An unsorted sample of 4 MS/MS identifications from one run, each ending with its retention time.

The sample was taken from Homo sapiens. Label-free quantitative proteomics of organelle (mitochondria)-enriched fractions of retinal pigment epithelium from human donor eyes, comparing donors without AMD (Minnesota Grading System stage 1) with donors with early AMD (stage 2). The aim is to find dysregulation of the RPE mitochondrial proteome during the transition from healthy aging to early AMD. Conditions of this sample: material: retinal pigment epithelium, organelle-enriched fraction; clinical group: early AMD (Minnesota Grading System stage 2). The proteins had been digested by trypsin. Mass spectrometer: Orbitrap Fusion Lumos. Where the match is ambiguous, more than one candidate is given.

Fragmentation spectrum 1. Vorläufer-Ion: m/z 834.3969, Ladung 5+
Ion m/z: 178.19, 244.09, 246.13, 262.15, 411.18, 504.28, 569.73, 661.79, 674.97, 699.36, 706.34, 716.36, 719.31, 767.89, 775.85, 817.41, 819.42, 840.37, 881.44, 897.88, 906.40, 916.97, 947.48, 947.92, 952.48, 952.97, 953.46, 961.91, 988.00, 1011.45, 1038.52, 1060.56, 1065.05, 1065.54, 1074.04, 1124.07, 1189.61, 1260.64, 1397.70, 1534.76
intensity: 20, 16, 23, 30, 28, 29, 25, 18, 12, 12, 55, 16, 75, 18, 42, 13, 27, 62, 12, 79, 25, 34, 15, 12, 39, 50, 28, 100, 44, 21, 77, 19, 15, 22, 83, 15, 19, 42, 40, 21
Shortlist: {"C[Carbamidomethyl]IHSGTDETHLADLEDQVATAAAQVHHAELQISDIESR": "99%"}
Fragment assignments: 262.15: y2, 504.28: y4, 706.34: y6, 819.42: y7, 947.48: y8, 1060.56: y9, 1189.61: y10, 1260.64: y11, 1397.70: y12, 699.36: y12++, 1534.76: y13, 767.89: y13++, 817.41: y14++, 881.44: y15++, 916.97: y16++, 952.48: y17++, 988.00: y18++, 1038.52: y19++, 1074.04: y20++, 716.36: y20+++, 411.18: b3, 569.73: b10++, 661.79: b12++, 719.31: b13++, 775.85: b14++, 840.37: b15++, 897.88: b16++, 961.91: b17++, 1011.45: b18++, 1065.05: y20-H2O++, 1065.54: y20-NH3++, 246.13: a2, 244.09: DQ internal
Elution time: 123.3 minutes

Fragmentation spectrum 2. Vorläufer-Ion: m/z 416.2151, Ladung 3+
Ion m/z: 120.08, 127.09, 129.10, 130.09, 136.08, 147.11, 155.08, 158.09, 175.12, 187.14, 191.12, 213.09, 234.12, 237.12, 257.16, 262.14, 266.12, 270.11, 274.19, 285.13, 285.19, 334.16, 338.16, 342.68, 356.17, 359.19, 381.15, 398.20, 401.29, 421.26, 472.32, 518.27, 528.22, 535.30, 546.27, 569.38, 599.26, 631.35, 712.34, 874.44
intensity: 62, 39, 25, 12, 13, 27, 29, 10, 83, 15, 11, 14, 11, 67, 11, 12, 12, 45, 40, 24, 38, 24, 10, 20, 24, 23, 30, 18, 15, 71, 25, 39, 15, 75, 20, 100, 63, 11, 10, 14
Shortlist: {"AFHQDLNFVR": "99%"}
Fragment assignments: 175.12: y1, 274.19: y2, 421.26: y3, 535.30: y4, 356.17: b3, 599.26: b5, 712.34: b6, 158.09: y1-NH3, 257.16: y2-NH3, 518.27: y4-NH3, 631.35: y5-NH3, 874.44: y7-NH3, 338.16: b3-H2O, 191.12: a2, 266.12: HQ internal, 285.13: FH internal, 381.15: HQD internal, 528.22: FHQD internal, 120.08: imm. F
Elution time: 46.6 minutes

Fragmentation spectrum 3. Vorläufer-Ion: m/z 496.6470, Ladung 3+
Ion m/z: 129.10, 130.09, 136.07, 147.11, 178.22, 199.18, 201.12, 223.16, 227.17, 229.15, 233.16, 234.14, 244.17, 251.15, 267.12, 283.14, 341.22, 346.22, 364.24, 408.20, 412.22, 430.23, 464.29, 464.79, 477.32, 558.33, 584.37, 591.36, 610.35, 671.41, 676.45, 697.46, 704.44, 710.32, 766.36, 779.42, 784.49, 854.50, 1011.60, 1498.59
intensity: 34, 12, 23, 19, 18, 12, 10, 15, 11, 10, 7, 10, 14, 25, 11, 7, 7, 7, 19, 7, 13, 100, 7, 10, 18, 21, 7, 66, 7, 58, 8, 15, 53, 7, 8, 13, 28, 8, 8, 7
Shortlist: {"HLILNLILKPGEK": "99%"}
Fragment assignments: 147.11: y1, 430.23: y4, 558.33: y5, 671.41: y6, 784.49: y7, 1011.60: y9, 251.15: b2, 364.24: b3, 477.32: b4, 591.36: b5, 704.44: b6, 129.10: y1-H2O, 130.09: y1-NH3, 412.22: y4-H2O, 346.22: b3-H2O, 223.16: a2, 676.45: a6, 199.18: LI-CO internal, 227.17: LI internal, 341.22: ILN internal
Elution time: 77.2 minutes

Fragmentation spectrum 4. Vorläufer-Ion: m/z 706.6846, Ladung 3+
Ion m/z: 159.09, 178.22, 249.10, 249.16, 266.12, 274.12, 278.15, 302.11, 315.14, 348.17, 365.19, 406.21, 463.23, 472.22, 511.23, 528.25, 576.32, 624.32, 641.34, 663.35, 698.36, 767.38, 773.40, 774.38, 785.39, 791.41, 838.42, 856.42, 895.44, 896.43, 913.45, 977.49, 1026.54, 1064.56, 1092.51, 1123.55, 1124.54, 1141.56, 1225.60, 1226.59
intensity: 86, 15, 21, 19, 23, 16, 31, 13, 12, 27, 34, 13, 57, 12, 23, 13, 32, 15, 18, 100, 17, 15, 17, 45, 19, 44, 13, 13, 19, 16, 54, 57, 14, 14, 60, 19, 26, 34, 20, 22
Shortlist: {"QHVYIGSAGLDWQSLGQMK": "99%"}
Fragment assignments: 278.15: y2, 406.21: y3, 463.23: y4, 576.32: y5, 663.35: y6, 791.41: y7, 977.49: y8, 1092.51: y9, 266.12: b2, 365.19: b3, 528.25: b4, 641.34: b5, 698.36: b6, 785.39: b7, 856.42: b8, 913.45: b9, 1026.54: b10, 1141.56: b11, 773.40: y7-H2O, 774.38: y7-NH3, 249.10: b2-NH3, 348.17: b3-NH3, 511.23: b4-NH3, 624.32: b5-NH3, 767.38: b7-H2O, 838.42: b8-H2O, 895.44: b9-H2O, 896.43: b9-NH3, 1123.55: b11-H2O, 1124.54: b11-NH3, 274.12: DW-CO internal, 302.11: DW internal, 315.14: WQ internal, 159.09: imm. W
Elution time: 95.5 minutes